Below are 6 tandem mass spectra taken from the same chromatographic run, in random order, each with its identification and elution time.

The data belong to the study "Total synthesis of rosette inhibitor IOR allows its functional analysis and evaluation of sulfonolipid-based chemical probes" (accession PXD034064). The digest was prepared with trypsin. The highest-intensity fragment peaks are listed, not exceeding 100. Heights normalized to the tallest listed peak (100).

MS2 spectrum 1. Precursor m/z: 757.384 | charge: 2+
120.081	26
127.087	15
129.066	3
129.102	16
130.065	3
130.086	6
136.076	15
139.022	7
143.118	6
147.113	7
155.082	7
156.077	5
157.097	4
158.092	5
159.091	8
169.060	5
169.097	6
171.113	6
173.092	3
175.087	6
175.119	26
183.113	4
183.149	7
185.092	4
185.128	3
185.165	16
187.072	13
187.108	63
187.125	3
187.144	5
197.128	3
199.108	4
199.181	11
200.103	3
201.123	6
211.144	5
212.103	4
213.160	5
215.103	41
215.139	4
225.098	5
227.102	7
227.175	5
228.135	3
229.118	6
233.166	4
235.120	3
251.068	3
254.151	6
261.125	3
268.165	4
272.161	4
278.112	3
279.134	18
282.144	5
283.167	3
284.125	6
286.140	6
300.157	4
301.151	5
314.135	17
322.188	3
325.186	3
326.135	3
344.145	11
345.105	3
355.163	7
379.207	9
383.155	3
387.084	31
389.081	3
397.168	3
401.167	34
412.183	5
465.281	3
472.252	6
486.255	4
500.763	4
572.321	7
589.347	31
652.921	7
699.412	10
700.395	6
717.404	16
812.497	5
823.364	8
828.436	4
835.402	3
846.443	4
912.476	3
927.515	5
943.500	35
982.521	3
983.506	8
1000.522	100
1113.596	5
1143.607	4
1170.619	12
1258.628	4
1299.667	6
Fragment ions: 175.119 (y1 +R), 322.188 (y2 +F), 379.207 (y3 +G), 589.347 (y5 +PL), 717.404 (y6 +Q), 846.443 (y7 +E), 943.500 (y8 +P), 472.252 (y8^2), 1000.522 (y9 +G), 500.763 (y9^2), 1113.596 (y10 +I), 1170.619 (y11 +G), 1299.667 (y12 +E), 215.103 (b2 +DV), 344.145 (b3 +E), 401.167 (b4 +G), 158.092 (y1-NH3), 572.321 (y5-NH3), 828.436 (y7-H2O), 982.521 (y9-H2O), 983.506 (y9-NH3), 326.135 (b3-H2O), 383.155 (b4-H2O), 187.108 (a2), 127.087 (int. GP-CO), 143.118 (int. GI-CO), 155.082 (int. GP), 169.060 (int. EG-H2O), 171.113 (int. GI), 183.149 (int. PL-CO), 187.072 (int. EG), 199.108 (int. PE-CO), 201.123 (int. VE-CO), 211.144 (int. PL), 227.102 (int. PE), 228.135 (int. GIG), 229.118 (int. VE), 268.165 (int. IGP), 282.144 (int. EGI-H2O), 284.125 (int. GPE), 286.140 (int. VEG), 300.157 (int. EGI), 325.186 (int. GIGP), 355.163 (int. PEQ), 412.183 (int. GPEQ), 120.081 (imm(F))
Putative peptide: DVEGIGPEQPLGFR (confidence 0.99)
Elution time: 68.3 minutes

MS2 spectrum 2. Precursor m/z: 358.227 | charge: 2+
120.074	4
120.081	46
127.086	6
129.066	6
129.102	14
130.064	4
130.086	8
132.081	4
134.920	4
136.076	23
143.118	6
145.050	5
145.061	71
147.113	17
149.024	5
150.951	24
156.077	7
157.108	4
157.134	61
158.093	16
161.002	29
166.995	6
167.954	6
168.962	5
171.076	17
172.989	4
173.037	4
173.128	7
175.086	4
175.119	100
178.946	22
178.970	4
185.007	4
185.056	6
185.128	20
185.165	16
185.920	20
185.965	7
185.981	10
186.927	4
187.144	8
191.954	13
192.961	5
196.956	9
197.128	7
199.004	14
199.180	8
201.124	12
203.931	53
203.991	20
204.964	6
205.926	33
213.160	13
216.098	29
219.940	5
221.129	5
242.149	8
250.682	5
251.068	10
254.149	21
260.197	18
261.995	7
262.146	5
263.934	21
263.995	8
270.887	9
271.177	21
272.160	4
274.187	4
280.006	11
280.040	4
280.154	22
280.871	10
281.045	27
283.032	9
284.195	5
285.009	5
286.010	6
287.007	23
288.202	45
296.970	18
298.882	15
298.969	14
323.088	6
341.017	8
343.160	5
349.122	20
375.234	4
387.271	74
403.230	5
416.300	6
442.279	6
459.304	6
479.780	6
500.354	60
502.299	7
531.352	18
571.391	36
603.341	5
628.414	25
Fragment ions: 175.119 (y1 +R), 288.202 (y2 +L), 387.271 (y3 +V), 500.354 (y4 +L), 250.682 (y4^2), 571.391 (y5 +A), 628.414 (y6 +G), 145.061 (b2 +SG), 216.098 (b3 +A), 157.108 (y1-H2O), 158.093 (y1-NH3), 271.177 (y2-NH3), 242.149 (int. GAL), 284.195 (int. ALV)
Putative peptide: SGALVLR (confidence 0.99)
Elution time: 35.3 minutes

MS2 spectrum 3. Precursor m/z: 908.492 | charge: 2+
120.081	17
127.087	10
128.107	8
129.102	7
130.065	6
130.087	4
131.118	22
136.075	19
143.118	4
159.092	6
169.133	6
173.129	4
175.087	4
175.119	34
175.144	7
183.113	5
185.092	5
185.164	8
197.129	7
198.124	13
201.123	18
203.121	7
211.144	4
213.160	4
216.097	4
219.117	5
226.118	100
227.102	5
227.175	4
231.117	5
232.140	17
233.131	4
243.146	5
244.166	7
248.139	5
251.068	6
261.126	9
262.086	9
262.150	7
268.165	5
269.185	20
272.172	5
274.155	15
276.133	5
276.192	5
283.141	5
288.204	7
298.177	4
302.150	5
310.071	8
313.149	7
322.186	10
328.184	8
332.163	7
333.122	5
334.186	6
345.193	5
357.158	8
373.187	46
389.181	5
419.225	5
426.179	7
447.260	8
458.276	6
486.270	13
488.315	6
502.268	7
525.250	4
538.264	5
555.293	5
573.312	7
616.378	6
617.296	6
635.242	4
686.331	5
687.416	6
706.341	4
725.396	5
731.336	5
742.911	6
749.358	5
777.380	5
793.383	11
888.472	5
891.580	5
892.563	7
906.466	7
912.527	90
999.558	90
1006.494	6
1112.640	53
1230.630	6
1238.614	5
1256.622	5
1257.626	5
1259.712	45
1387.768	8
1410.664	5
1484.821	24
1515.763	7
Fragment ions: 175.119 (y1 +R), 288.204 (y2 +L), 488.315 (y4 +SL), 616.378 (y5 +Q), 687.416 (y6 +A), 912.527 (y8 +PQ), 999.558 (y9 +S), 1112.640 (y10 +L), 1259.712 (y11 +F), 1387.768 (y12 +Q), 1484.821 (y13 +P), 742.911 (y13^2), 201.123 (b2 +LS), 332.163 (b3 +M), 183.113 (b2-H2O), 686.331 (b6-H2O), 173.129 (a2), 298.177 (int. LSP), 313.149 (int. SPQ), 357.158 (int. MPQ), 373.187 (int. PQF), 486.270 (int. PQFL), 120.081 (imm(F))
Putative peptide: LSMPQFLSPQAQSLLR (confidence 0.99)
Elution time: 81.8 minutes

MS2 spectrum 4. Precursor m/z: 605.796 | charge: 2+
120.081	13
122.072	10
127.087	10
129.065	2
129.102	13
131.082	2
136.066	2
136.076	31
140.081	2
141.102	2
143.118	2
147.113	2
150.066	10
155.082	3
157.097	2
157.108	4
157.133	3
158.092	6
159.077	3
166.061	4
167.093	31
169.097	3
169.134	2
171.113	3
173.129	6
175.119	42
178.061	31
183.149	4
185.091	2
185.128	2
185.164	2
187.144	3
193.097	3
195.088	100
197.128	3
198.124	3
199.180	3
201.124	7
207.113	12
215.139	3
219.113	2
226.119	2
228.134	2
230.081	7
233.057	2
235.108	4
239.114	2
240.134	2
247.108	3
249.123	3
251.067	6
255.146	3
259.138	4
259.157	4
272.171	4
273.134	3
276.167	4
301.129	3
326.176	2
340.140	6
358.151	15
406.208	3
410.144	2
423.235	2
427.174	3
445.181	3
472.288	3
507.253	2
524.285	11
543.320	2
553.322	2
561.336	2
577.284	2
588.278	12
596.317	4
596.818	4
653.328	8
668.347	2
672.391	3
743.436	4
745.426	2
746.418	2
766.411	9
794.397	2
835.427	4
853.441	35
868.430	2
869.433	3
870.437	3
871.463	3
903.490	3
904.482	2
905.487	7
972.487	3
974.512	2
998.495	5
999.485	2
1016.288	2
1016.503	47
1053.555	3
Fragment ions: 175.119 (y1 +R), 276.167 (y2 +T), 423.235 (y3 +F), 524.285 (y4 +T), 653.328 (y5 +E), 766.411 (y6 +L), 853.441 (y7 +S), 1016.503 (y8 +Y), 577.284 (y9^2 +H), 195.088 (b2 +GH), 358.151 (b3 +Y), 445.181 (b4 +S), 157.108 (y1-H2O), 158.092 (y1-NH3), 259.138 (y2-NH3), 406.208 (y3-NH3), 507.253 (y4-NH3), 835.427 (y7-H2O), 998.495 (y8-H2O), 999.485 (y8-NH3), 340.140 (b3-H2O), 427.174 (b4-H2O), 167.093 (a2), 173.129 (int. SL-CO), 201.124 (int. SL), 249.123 (int. TF), 273.134 (int. HY-CO), 301.129 (int. HY), 120.081 (imm(F)), 136.076 (imm(Y))
Putative peptide: GHYSLETFTR (confidence 0.99)
Elution time: 43.3 minutes

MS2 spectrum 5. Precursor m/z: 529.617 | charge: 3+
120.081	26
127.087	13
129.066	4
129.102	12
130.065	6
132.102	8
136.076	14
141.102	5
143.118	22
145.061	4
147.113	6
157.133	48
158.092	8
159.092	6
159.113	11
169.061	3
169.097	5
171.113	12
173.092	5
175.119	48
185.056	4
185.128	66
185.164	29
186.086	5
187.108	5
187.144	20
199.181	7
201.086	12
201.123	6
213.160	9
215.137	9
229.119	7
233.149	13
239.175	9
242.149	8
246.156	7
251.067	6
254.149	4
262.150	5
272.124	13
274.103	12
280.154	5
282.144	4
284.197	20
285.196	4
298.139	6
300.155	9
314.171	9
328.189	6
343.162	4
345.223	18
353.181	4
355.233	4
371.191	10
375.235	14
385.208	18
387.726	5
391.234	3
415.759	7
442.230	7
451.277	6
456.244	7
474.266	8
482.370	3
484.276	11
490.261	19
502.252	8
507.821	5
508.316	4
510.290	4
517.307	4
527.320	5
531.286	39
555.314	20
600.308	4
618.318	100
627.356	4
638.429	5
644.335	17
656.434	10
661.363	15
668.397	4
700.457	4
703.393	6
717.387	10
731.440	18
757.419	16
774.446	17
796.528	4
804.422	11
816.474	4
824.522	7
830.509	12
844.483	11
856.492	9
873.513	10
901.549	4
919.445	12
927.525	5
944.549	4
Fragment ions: 175.119 (y1 +R), 246.156 (y2 +A), 345.223 (y3 +V), 474.266 (y4 +E), 531.286 (y5 +G), 618.318 (y6 +S), 717.387 (y7 +V), 804.422 (y8 +S), 919.445 (y9 +D), 185.128 (b2 +LA), 314.171 (b3 +E), 385.208 (b4 +A), 484.276 (b5 +V), 555.314 (b6 +A), 668.397 (b7 +I), 158.092 (y1-NH3), 600.308 (y6-H2O), 157.133 (a2), 527.320 (a6), 242.149 (int. AVA), 272.124 (int. AEA), 274.103 (int. SGE), 282.144 (int. EAV-H2O), 284.197 (int. VAI), 300.155 (int. EAV), 355.233 (int. AVAI), 371.191 (int. AEAV)
Putative peptide: LAEAVAIDSVSGEVAR (confidence 0.99)
Elution time: 59.9 minutes

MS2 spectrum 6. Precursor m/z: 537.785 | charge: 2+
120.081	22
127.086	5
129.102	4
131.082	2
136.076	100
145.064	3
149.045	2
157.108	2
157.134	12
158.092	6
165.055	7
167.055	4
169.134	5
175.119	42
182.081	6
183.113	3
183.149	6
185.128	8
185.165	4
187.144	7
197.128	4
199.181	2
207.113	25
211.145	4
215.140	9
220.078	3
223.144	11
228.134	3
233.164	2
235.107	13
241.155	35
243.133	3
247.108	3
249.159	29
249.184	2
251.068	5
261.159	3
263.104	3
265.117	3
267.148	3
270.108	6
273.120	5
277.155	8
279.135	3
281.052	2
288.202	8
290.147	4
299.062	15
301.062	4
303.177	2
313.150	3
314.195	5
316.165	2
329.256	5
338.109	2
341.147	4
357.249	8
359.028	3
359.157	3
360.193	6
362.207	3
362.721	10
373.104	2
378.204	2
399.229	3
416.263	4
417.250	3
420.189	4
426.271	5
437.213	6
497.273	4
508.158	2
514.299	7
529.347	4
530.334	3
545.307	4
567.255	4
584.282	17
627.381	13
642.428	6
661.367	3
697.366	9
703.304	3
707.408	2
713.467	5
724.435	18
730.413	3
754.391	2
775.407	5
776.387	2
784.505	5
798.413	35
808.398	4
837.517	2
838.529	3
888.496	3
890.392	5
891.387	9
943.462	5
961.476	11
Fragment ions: 175.119 (y1 +R), 290.147 (y2 +D), 437.213 (y3 +F), 584.282 (y4 +F), 697.366 (y5 +L), 798.413 (y6 +T), 961.476 (y7 +Y), 277.155 (b2 +IY), 378.204 (b3 +T), 157.108 (y1-H2O), 158.092 (y1-NH3), 273.120 (y2-NH3), 420.189 (y3-NH3), 567.255 (y4-NH3), 943.462 (y7-H2O), 360.193 (b3-H2O), 249.159 (a2), 187.144 (int. TL-CO), 197.128 (int. TL-H2O), 215.140 (int. TL), 233.164 (int. LF-CO), 235.107 (int. FD-CO), 247.108 (int. YT-H2O), 261.159 (int. LF), 263.104 (int. FD), 265.117 (int. YT), 362.207 (int. TLF), 120.081 (imm(F)), 136.076 (imm(Y))
Putative peptide: IYTLFFDR (confidence 0.99)
Elution time: 72.2 minutes